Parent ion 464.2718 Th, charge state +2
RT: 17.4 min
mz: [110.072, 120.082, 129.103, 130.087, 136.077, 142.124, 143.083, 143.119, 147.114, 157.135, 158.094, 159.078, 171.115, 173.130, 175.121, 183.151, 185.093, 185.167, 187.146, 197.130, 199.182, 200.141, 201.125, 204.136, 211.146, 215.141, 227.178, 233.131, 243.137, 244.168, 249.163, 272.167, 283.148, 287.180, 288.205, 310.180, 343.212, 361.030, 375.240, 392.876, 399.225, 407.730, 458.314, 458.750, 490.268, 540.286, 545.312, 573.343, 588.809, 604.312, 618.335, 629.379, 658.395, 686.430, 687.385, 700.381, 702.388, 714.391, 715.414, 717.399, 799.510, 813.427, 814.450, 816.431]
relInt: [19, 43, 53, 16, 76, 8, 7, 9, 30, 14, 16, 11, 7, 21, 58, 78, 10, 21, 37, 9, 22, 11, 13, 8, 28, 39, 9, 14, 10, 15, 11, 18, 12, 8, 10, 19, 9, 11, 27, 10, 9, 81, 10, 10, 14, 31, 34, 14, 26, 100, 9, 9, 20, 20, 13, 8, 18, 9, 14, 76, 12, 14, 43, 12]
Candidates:
* LPINDLSR, 99%
Precursor error: +11.3 ppm | Cleavages seen: 6 of 7
Peak identities: 604.312 y5, 407.730 y7²⁺, 183.151 a2, 717.399 y6, 175.121 y1, 814.450 y7, 211.146 b2, 375.240 y3, 158.094 y1-NH3, 490.268 y4

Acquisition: Proteolysis was carried out with trypsin. Which instrument and fragmentation? Orbitrap Fusion and HCD.